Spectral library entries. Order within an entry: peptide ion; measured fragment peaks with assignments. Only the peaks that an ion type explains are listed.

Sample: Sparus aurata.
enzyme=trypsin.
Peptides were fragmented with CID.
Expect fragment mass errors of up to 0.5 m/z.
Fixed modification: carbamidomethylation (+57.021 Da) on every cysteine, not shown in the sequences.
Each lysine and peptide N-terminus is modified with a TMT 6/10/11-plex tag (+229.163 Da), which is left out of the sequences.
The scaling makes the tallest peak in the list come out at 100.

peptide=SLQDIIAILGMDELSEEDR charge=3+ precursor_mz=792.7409
```text
915.07 [100%] <b15(2+)>
871.21 [96%] <b14(2+)>
548.22 [35%] <y4>
635.32 [33%] <y5>
598.86 [26%] <b9(2+)>
419.40 [24%] <y3>
970.66 [24%] <b7>
542.47 [21%] <b8(2+)>
627.28 [16%] <b10(2+)>
1044.10 [13%] <b17(2+)>
1180.53 [12%] <y10>
979.56 [11%] <b16(2+)>
899.59 [9%] <b6>
992.60 [6%] <y8>
```
Certainty: almost certain